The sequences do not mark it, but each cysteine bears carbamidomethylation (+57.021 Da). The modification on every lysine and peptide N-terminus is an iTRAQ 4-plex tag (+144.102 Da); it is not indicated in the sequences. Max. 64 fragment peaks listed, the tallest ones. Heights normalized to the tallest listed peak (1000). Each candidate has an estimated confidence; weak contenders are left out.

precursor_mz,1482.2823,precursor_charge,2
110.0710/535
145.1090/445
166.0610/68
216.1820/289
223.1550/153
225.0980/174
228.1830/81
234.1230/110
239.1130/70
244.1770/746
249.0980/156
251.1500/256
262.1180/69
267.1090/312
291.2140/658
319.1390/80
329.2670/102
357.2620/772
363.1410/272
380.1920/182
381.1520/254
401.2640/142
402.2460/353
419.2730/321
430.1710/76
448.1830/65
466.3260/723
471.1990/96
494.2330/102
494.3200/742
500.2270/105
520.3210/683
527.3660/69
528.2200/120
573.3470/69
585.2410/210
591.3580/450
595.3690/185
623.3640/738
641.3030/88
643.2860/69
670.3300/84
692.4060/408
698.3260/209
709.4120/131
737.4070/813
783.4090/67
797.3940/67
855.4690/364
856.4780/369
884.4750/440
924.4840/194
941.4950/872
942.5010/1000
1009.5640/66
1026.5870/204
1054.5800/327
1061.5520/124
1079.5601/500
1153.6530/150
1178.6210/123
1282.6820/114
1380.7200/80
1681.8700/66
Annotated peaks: 291.2140: y1 +K, 419.2730: y2 +Q, 520.3210: y3 +T, 591.3580: y4 +A, 692.4060: y5 +T, 855.4690: y6 +Y, 942.5010: y7 +S, 1079.5601: y8 +H, 1178.6210: y9 +V, 1380.7200: y11 +TT, 1681.8700: y14 +GLM, 244.1770: b1 +V, 357.2620: b2 +I, 494.3200: b3 +H, 623.3640: b4 +E, 737.4070: b5 +N, 884.4750: b6 +F, 941.4950: b7 +G, 1054.5800: b8 +I, 1153.6530: b9 +V, 1282.6820: b10 +E, 401.2640: y2-H2O, 402.2460: y2-NH3, 573.3470: y4-H2O, 1061.5520: y8-H2O, 783.4090: b13-H2O 2+, 216.1820: a1, 329.2670: a2, 466.3260: a3, 595.3690: a4, 709.4120: a5, 856.4780: a6, 1026.5870: a8, 223.1550: IH-CO internal, 225.0980: HS internal, 234.1230: NF-CO internal, 239.1130: HE-CO internal, 249.0980: HE-H2O internal, 251.1500: IH internal, 262.1180: NF internal, 267.1090: HE internal, 319.1390: NFG internal, 363.1410: HEN-H2O internal, 380.1920: IHE internal, 381.1520: HEN internal, 448.1830: ENFG internal, 494.2330: IHEN internal, 528.2200: HENF internal, 110.0710: Imm-H, 145.1090: intact tag
Peptide: VIHENFGIVEGLMTTVHSYTATQK - high, 99%
Modified residues: only the fixed ones
Chemical formula: C127[13C]6H211N33[15N]2O39S
Theoretical neutral mass: 2962.5466 Da
Precursor error: +1.2 ppm
Intensity explained: 92%
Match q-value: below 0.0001
Source protein: Glyceraldehyde-3-phosphate dehydrogenase, testis-specific (Gapdhs, Q64467)
Protein's organism: Mus musculus
Neutral mass: 2962.550 Da
Order not shown by the fragments: G11-M13

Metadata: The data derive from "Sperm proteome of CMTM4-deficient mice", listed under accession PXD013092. The sample analysed here came from Mus musculus. Recorded for this sample: material: sperm; itraq mix: Cmtm4 knockout and wild type. For digestion, trypsin was used. Spectrometer: Q Exactive.